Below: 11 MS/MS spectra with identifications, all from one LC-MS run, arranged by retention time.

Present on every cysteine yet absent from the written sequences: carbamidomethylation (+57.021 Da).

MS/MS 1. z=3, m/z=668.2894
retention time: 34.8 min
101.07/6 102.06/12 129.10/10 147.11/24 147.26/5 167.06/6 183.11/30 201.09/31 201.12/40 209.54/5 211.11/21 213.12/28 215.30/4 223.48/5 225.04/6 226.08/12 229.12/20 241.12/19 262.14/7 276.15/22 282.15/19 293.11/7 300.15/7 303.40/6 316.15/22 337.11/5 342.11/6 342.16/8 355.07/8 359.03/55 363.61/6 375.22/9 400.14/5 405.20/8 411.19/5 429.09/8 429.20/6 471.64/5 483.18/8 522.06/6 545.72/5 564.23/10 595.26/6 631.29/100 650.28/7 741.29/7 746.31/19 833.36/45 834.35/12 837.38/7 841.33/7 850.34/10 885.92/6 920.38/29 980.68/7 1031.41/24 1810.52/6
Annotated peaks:
m/z 631.29: y5
m/z 833.36: y7
m/z 920.38: y8
m/z 147.11: y1
m/z 1031.41: y9-NH3
m/z 276.15: y2
m/z 316.15: y5++
m/z 282.15: internal VAE-H2O
m/z 746.31: y6
m/z 102.06: E immonium
m/z 129.10: y1-H2O
m/z 405.20: y3
m/z 300.15: internal VAE
m/z 101.07: Q immonium
Call: [Acetyl]-EVAENQQNQSSDPEEEK
P(correct): 0.90
Formula: C79H123N23O38

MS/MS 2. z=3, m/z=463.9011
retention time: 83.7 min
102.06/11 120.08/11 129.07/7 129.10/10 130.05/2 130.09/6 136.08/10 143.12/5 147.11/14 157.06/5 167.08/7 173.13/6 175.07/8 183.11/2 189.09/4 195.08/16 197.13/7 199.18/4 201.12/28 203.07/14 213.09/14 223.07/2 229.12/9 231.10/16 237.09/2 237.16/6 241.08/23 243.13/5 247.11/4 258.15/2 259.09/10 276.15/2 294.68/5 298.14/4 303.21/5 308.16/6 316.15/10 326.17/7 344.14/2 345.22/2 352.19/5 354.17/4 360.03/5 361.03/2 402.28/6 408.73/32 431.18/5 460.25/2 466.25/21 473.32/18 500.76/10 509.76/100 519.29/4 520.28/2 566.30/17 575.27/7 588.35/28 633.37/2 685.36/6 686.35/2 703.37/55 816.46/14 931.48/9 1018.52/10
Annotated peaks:
m/z 509.76: y9++
m/z 703.37: y6
m/z 408.73: y7++
m/z 588.35: y5
m/z 201.12: internal IS
m/z 241.08: b2-H2O
m/z 466.25: y8++
m/z 473.32: y4
m/z 566.30: y10++
m/z 231.10: a2
m/z 203.07: internal SD
m/z 147.11: y1
m/z 816.46: y7
m/z 102.06: a1
m/z 316.15: internal ISD
m/z 129.10: y1-H2O
m/z 259.09: b2
m/z 1018.52: y9
m/z 500.76: y9-H2O++
m/z 229.12: internal DI
m/z 931.48: y8
m/z 175.07: internal SD-CO
m/z 130.09: y1-NH3
m/z 402.28: y3
m/z 237.16: y4++
m/z 173.13: internal IS-CO
m/z 685.36: y6-H2O
m/z 352.19: y6++
m/z 431.18: internal SDID
m/z 303.21: y2
m/z 294.68: y5++
m/z 243.13: internal Q[Deamidated]I
m/z 298.14: internal ISD-H2O
m/z 354.17: b3-H2O
m/z 344.14: internal DID
m/z 183.11: internal IS-H2O
m/z 686.35: y6-NH3
Call: EQ[Deamidated]ISDIDDAVRK
P(correct): 0.99
Formula: C57H96N16O24

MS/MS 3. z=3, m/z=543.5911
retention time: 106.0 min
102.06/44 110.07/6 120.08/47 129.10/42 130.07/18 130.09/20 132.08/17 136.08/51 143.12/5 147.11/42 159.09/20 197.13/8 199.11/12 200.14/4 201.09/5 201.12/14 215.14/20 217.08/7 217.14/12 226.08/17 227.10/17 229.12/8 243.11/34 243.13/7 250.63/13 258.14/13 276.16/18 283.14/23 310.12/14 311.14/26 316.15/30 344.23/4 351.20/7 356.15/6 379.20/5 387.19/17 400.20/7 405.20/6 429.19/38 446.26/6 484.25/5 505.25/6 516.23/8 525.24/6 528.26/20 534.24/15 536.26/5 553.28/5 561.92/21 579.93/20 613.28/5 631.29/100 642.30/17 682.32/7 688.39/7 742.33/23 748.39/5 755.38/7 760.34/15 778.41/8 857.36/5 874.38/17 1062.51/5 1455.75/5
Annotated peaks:
m/z 631.29: y5
m/z 102.06: E immonium
m/z 129.10: y1-H2O
m/z 147.11: y1
m/z 429.19: b3
m/z 243.11: b2
m/z 316.15: y5++
m/z 742.33: y6-H2O
m/z 528.26: b4
m/z 130.09: y1-NH3
m/z 159.09: W immonium
m/z 276.16: y2
m/z 387.19: y3-H2O
m/z 874.38: y7
m/z 642.30: b5
m/z 227.10: internal EP
m/z 226.08: b2-NH3
m/z 760.34: y6
m/z 534.24: y4
m/z 258.14: y2-H2O
m/z 199.11: internal EP-CO
m/z 516.23: y4-H2O
m/z 755.38: b6
m/z 400.20: internal WVN
m/z 356.15: internal EPE
m/z 405.20: y3
m/z 613.28: y5-H2O
Call: NQWVNLNEPEEEK
P(correct): 0.99
Formula: C70H105N19O26

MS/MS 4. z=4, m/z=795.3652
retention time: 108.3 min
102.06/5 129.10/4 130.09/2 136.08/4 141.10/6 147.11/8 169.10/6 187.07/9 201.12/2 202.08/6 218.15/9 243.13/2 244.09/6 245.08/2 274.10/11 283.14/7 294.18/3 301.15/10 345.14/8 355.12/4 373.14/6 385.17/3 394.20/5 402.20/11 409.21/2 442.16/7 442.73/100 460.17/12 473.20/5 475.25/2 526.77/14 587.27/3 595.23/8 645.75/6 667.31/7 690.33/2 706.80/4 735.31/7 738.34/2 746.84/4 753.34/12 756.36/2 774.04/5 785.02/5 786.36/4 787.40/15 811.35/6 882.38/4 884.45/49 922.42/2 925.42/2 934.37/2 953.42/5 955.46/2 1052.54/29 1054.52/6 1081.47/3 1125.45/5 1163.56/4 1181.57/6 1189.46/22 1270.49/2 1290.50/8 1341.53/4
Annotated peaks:
m/z 442.73: y9++
m/z 884.45: y9
m/z 1052.54: y11
m/z 787.40: y8
m/z 526.77: y11++
m/z 753.34: b8
m/z 460.17: b5
m/z 274.10: internal GES
m/z 301.15: internal AGAT
m/z 187.07: b2
m/z 218.15: y2
m/z 345.14: a4
m/z 147.11: y1
m/z 442.16: b5-H2O
m/z 373.14: b4
m/z 141.10: internal PA-CO
m/z 244.09: b3
m/z 169.10: internal PA
m/z 102.06: E immonium
m/z 394.20: y8++
m/z 129.10: y1-H2O
m/z 355.12: b4-H2O
m/z 1163.56: y12-H2O
m/z 294.18: internal PPV
m/z 243.13: internal IE
m/z 130.09: y1-NH3
m/z 245.08: internal DE
m/z 409.21: internal PPVN[Deamidated]
m/z 475.25: y5
m/z 201.12: y2-NH3
Call: GEGESPPVN[Deamidated]GTDEAAGATGDAIEPAPPSQGAEAK
P(correct): 0.90
Formula: C131H204N36O56

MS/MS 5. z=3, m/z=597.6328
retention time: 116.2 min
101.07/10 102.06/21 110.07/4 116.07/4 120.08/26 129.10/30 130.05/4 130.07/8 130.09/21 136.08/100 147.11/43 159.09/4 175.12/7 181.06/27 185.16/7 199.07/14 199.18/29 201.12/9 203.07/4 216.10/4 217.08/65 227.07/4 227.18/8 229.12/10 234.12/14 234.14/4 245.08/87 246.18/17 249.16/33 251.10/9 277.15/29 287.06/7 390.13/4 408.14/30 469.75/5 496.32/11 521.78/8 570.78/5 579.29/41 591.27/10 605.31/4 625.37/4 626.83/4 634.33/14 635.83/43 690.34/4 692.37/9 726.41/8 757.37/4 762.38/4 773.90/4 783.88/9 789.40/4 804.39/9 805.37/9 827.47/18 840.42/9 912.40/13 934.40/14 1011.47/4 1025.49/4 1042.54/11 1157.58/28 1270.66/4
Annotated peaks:
m/z 136.08: Y immonium
m/z 245.08: b2
m/z 217.08: a2
m/z 635.83: y11++
m/z 147.11: y1
m/z 579.29: y10++
m/z 249.16: internal YL-CO
m/z 129.10: y1-H2O
m/z 408.14: b3
m/z 277.15: internal YL
m/z 199.18: internal LI-CO
m/z 1157.58: y10
m/z 102.06: E immonium
m/z 130.09: y1-NH3
m/z 827.47: y7
m/z 246.18: y2
m/z 496.32: y4
m/z 1042.54: y9
m/z 229.12: internal IN[Deamidated]
m/z 101.07: Q immonium
m/z 201.12: internal IN[Deamidated]-CO
m/z 692.37: y12++
m/z 521.78: y9++
m/z 227.18: internal LI
m/z 726.41: y6
m/z 469.75: y8-NH3++
m/z 570.78: y10-NH3++
m/z 216.10: internal SQ
m/z 110.07: H immonium
m/z 227.07: b2-H2O
m/z 626.83: y11-H2O++
m/z 773.90: y13++
m/z 203.07: internal N[Deamidated]S
m/z 1270.66: y11
m/z 625.37: y5
m/z 390.13: b3-H2O
Call: DEYLIN[Deamidated]SQTTEHIVK
P(correct): 0.99
Formula: C78H123N19O29

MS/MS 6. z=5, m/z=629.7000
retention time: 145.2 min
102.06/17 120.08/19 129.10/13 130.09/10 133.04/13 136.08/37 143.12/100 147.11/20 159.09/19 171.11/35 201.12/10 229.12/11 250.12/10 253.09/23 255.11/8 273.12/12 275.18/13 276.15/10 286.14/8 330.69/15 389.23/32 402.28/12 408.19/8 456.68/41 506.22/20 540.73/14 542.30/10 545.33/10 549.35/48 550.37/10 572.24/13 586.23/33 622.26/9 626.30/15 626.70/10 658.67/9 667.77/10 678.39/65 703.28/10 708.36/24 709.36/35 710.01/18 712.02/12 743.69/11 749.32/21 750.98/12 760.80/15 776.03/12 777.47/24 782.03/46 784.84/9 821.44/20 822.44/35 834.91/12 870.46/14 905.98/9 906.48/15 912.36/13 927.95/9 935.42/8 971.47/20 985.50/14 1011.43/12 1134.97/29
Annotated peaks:
m/z 678.39: y5
m/z 549.35: y4
m/z 456.68: b8++
m/z 136.08: Y immonium
m/z 586.23: b10++
m/z 389.23: y6++
m/z 1134.97: b20++
m/z 253.09: b2
m/z 506.22: b9++
m/z 147.11: y1
m/z 120.08: F immonium
m/z 102.06: E immonium
m/z 760.80: b13++
m/z 330.69: y5-H2O++
m/z 626.30: p-NH3^5
m/z 906.48: y16++ isotope
m/z 870.46: y15++
m/z 129.10: y1-H2O
m/z 133.04: C(cam) immonium
m/z 275.18: y4++
m/z 912.36: b8
m/z 712.02: y18+++
m/z 402.28: y3
m/z 1011.43: b9
m/z 229.12: internal VE
m/z 130.09: y1-NH3
m/z 201.12: internal VE-CO
m/z 703.28: b12++
m/z 667.77: b11++
m/z 542.30: y14+++
m/z 658.67: y17+++
m/z 905.98: y16++
m/z 286.14: internal ADV
Call: DHMREAGDVCYADVYRDGTGVVEFVRK
P(correct): 0.99
Formula: C134H206N40O44S2

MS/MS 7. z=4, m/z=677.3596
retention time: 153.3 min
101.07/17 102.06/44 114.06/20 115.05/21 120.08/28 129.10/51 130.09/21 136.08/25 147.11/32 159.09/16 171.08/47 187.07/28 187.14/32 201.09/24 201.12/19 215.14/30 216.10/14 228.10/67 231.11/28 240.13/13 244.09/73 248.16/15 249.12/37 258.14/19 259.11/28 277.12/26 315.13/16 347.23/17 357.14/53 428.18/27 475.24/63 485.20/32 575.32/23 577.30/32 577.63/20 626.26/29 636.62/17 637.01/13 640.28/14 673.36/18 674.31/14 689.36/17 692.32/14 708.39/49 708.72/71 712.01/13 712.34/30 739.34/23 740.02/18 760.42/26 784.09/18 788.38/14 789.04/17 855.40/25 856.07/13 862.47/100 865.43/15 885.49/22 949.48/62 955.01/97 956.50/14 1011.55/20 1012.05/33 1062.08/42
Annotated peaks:
m/z 862.47: y15++
m/z 955.01: y17++
m/z 244.09: internal GGE
m/z 708.72: y19+++ isotope
m/z 228.10: b3
m/z 357.14: b4
m/z 129.10: y1-H2O
m/z 708.39: y19+++
m/z 171.08: b2
m/z 102.06: E immonium
m/z 1062.08: y19++
m/z 1012.05: y18++ isotope
m/z 485.20: b6
m/z 147.11: y1
m/z 428.18: b5
m/z 760.42: y21+++
m/z 575.32: y15+++
m/z 130.09: y1-NH3
m/z 1011.55: y18++
m/z 114.06: b1
m/z 258.14: internal GVT
m/z 784.09: y22+++
m/z 101.07: Q immonium
m/z 347.23: y3
m/z 315.13: internal GGEA
m/z 248.16: y2
m/z 956.50: b19-H2O++
m/z 637.01: y17+++
m/z 240.13: internal GVT-H2O
Call: [Acetyl]-AGGEAGVTLGQPHLSRQDLTTLDVTK
P(correct): 0.99
Formula: C115H192N34O41

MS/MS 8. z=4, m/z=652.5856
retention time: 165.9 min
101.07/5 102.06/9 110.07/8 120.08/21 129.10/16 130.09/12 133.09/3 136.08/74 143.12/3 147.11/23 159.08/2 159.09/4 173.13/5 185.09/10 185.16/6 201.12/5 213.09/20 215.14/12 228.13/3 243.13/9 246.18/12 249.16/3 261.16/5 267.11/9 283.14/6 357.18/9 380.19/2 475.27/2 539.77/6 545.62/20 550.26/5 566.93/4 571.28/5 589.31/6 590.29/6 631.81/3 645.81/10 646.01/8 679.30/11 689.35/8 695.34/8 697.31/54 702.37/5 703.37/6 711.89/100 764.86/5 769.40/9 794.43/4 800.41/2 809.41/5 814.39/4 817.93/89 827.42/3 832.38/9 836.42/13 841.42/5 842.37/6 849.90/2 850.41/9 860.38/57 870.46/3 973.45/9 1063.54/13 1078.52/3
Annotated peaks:
m/z 711.89: y12++
m/z 817.93: y14++
m/z 136.08: Y immonium
m/z 860.38: b7
m/z 697.31: b6
m/z 147.11: y1
m/z 120.08: F immonium
m/z 213.09: internal PD
m/z 545.62: y14+++
m/z 129.10: y1-H2O
m/z 246.18: y2
m/z 130.09: y1-NH3
m/z 215.14: internal EL-CO
m/z 679.30: b6-H2O
m/z 185.09: internal PD-CO
m/z 243.13: internal EL
m/z 769.40: y13++
m/z 102.06: E immonium
m/z 267.11: b2
m/z 973.45: b8
m/z 832.38: a7
m/z 110.07: H immonium
m/z 703.37: y12-NH3++
m/z 842.37: b7-H2O
m/z 201.12: internal LS
m/z 101.07: Q immonium
m/z 173.13: y3++
m/z 809.41: y14-NH3++
m/z 550.26: b5-H2O
m/z 228.13: internal QV
m/z 159.08: internal TG
m/z 380.19: b3
Call: HELSTEYIPDPERVFYTGQVVK
P(correct): 0.99
Formula: C119H179N29O37

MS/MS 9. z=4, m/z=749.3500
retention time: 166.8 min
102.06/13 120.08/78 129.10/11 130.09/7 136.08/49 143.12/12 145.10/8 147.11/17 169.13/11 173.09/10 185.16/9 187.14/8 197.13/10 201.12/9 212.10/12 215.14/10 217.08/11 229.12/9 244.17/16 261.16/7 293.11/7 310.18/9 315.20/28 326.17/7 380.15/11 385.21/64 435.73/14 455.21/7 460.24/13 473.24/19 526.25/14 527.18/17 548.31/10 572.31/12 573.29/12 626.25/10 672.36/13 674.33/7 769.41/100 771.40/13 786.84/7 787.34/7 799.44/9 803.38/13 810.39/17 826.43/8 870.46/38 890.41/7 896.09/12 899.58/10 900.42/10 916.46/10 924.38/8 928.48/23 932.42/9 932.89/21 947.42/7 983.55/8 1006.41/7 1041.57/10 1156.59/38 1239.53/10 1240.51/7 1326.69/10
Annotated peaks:
m/z 769.41: y7
m/z 120.08: F immonium
m/z 385.21: y7++
m/z 136.08: Y immonium
m/z 870.46: y8
m/z 315.20: y3
m/z 932.89: b16++
m/z 527.18: b4
m/z 147.11: y1
m/z 244.17: y2
m/z 526.25: internal PVEEA
m/z 435.73: y8++
m/z 102.06: E immonium
m/z 672.36: y6
m/z 573.29: y5
m/z 129.10: y1-H2O
m/z 380.15: b3
m/z 169.13: internal PV-CO
m/z 217.08: b2
m/z 215.14: internal LT
m/z 626.25: b5
m/z 197.13: internal PV
m/z 229.12: internal VE
m/z 201.12: internal VE-CO
m/z 924.38: b16-NH3++
m/z 983.55: y9
m/z 187.14: internal LT-CO
m/z 455.21: internal PVEE
m/z 787.34: b14++ isotope
m/z 293.11: internal EY
m/z 786.84: b14++
m/z 261.16: internal FL
m/z 326.17: internal PVE
m/z 130.09: y1-NH3
Call: TDYM[Oxidation]VGSYGPRAEEYEFLTPVEEAPK
P(correct): 0.99
Formula: C134H196N30O46S

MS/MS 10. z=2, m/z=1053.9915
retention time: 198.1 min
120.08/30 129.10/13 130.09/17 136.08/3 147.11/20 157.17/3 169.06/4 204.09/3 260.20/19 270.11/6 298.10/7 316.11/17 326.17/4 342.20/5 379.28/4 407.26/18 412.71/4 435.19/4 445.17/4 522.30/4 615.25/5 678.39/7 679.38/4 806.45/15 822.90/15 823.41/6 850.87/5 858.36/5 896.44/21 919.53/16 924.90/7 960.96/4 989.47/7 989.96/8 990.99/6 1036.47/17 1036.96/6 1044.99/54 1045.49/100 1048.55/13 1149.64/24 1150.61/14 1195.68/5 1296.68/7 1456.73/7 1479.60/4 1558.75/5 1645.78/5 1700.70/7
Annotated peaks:
m/z 1045.49: p-NH3++
m/z 1044.99: p-H2O++
m/z 120.08: F immonium
m/z 1149.64: y9
m/z 896.44: y14++
m/z 147.11: y1
m/z 260.20: y2
m/z 407.26: y3
m/z 316.11: b3
m/z 130.09: y1-NH3
m/z 919.53: y7
m/z 806.45: y6
m/z 822.90: y13++
m/z 129.10: y1-H2O
m/z 298.10: b3-H2O
m/z 1296.68: y10
m/z 989.47: y16++
m/z 678.39: y5
m/z 1700.70: b14
m/z 1456.73: y11
m/z 850.87: b14++
m/z 445.17: b4-H2O
m/z 960.96: y15++
m/z 169.06: b2-H2O
m/z 522.30: y4
Call: EGEFSTCFTELQRDFLK
P(correct): 0.99
Formula: C93H139N23O31S

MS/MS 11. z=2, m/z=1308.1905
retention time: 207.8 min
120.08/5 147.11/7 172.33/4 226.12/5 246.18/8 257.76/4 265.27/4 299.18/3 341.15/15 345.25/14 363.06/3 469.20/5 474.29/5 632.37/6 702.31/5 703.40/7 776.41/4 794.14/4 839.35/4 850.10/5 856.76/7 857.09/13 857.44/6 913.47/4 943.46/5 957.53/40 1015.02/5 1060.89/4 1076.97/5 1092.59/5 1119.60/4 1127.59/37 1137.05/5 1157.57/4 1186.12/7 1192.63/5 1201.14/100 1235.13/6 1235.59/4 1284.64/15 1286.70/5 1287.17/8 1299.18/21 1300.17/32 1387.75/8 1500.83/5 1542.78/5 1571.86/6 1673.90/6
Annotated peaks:
m/z 1201.14: y22++
m/z 957.53: y18++
m/z 1127.59: y21++
m/z 1299.18: p-H2O++
m/z 341.15: internal PQD
m/z 345.25: y3
m/z 246.18: y2
m/z 1387.75: y13
m/z 147.11: y1
m/z 703.40: y7
m/z 1571.86: y15
m/z 1235.13: b23++
m/z 632.37: y6
m/z 469.20: internal PQDQ
m/z 1192.63: y22-NH3++
m/z 1500.83: y14
m/z 474.29: y4
m/z 943.46: b8
m/z 226.12: internal PQ
m/z 120.08: F immonium
m/z 1286.70: y12
m/z 1542.78: b14
m/z 702.31: b6
Call: VDFPQDQLTALTGRIQEAGTEVVK
P(correct): 0.99
Formula: C114H187N31O39

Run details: This one is from Homo sapiens. Recorded for this sample: material: colorectal tissue, microdissected cells (FFPE); clinical group: cancer. Enzyme: trypsin. The method of fragmentation was HCD.